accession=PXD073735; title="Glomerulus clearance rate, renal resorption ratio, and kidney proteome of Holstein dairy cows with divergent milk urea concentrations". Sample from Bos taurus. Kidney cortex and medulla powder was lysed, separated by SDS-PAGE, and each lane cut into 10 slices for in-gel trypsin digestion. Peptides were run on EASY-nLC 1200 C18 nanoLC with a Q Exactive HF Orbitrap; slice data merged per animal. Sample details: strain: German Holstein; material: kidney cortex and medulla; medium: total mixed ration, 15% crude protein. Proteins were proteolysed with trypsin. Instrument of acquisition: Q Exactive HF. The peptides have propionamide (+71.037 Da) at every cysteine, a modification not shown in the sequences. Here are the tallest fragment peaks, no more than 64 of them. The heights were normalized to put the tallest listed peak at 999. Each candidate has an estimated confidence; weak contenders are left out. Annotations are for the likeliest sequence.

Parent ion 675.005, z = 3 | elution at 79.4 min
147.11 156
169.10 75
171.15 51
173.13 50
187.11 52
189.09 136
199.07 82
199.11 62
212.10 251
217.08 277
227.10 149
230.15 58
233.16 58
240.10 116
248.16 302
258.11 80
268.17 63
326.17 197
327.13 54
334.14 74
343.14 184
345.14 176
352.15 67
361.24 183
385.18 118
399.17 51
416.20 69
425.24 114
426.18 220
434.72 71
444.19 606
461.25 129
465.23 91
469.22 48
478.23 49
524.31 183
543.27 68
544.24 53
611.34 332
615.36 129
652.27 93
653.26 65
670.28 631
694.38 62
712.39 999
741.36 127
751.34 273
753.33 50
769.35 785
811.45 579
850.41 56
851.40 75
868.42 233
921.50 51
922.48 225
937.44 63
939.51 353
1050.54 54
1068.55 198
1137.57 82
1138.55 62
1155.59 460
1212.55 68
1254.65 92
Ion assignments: {"712.39": "y6", "769.35": "b7", "670.28": "b6", "444.19": "b4", "811.45": "y7", "1155.59": "y10", "939.51": "y8", "611.34": "y5", "248.16": "y2", "217.08": "internal SE", "751.34": "b7-H2O", "212.10": "b2", "868.42": "b8", "922.48": "y8-NH3", "426.18": "b4-H2O", "1068.55": "y9", "326.17": "internal PEV", "343.14": "b3", "524.31": "y4", "361.24": "y3", "345.14": "internal SEQ", "147.11": "y1", "227.10": "internal PE", "189.09": "internal TS", "461.25": "y8-H2O 2+", "741.36": "a7", "240.10": "internal EQ-H2O", "425.24": "internal PEVV", "652.27": "b6-H2O", "1254.65": "y11", "465.23": "internal TSYL", "1137.57": "y10-H2O", "199.07": "internal SE-H2O", "258.11": "internal EQ", "851.40": "b8-NH3", "169.10": "internal VS-H2O", "334.14": "internal TSY-H2O", "1212.55": "b11", "352.15": "internal TSY", "653.26": "b6-NH3", "937.44": "b9-H2O", "694.38": "y6-H2O", "1138.55": "y10-NH3", "199.11": "internal TP", "230.15": "y2-H2O", "850.41": "b8-H2O", "327.13": "internal SEQ-H2O", "1050.54": "y9-H2O", "187.11": "internal VS", "921.50": "y8-H2O"}
Peptide: PNMTPEVVSEQVTSYLTK (99%)
PTMs: none
Molecular formula: C88H143N21O31S
Calculated monoisotopic mass: 2021.9980 Da
Share of listed intensity explained: 92%
Source protein: Cytosolic non-specific dipeptidase (CNDP2, Q3ZC84)
Position in protein: 346-363
Organism: Bos taurus
Peptide ends: one end was not made by the enzyme